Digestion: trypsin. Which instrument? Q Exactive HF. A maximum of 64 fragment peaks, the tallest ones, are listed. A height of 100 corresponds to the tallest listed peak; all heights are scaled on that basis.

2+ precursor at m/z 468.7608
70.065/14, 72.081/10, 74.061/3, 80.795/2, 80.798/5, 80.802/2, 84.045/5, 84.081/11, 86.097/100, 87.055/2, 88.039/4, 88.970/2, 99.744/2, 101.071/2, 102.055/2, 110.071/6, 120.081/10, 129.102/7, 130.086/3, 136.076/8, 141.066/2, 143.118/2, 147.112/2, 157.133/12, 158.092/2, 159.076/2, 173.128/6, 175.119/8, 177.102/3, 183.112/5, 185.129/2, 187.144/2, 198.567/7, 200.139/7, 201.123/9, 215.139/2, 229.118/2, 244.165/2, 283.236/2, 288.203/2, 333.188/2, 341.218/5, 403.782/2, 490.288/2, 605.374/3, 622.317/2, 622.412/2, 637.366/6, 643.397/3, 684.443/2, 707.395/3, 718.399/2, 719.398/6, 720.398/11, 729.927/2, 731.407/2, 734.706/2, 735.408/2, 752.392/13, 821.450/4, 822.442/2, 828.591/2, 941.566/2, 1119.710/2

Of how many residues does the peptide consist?
8 residues in total.

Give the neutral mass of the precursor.
935.507 Da [(m/z − 1.00728) × 2].

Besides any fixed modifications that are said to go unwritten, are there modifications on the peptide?
The answer is no.

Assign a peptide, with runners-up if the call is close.
ALDSYVIR (high, 95%)

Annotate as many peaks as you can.
72.08 [imm V], 86.10 [imm L/I], 88.04 [imm D], 136.08 [imm Y], 157.13 [a2+], 158.09 [y1-NH3+], 175.12 [y1+], 185.13 [b2+], 201.12 [int LD-CO], 229.12 [int LD], 288.20 [y2+], 637.37 [y5+], 752.39 [y6+]